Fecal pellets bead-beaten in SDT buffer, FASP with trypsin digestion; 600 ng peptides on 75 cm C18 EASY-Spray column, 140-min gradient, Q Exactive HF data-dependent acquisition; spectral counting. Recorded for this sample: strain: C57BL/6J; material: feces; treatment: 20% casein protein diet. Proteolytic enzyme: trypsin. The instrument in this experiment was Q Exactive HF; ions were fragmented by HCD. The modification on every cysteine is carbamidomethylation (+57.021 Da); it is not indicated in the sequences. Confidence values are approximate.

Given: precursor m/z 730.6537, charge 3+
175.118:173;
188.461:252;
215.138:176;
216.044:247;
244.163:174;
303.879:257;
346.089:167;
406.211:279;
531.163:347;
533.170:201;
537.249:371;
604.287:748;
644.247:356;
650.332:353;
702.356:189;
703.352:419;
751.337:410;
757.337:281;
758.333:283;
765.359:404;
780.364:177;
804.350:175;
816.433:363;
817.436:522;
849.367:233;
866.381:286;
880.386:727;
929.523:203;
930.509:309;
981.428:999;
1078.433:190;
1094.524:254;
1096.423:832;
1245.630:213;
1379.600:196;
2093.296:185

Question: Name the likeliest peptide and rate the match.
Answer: SCDKFLDDDLTDDIMCVK
Probability correct: 99%

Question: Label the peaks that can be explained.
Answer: int. LT = 215.138, y3 = 406.211, y4 = 537.249, y5 = 650.332, b6 = 751.337, y6 = 765.359, b7 = 866.381, y7 = 880.386, y8 = 981.428, y9 = 1094.524, b9 = 1096.423

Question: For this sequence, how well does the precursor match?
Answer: From the calculated m/z, 730.6515, an error of +3.0 ppm follows.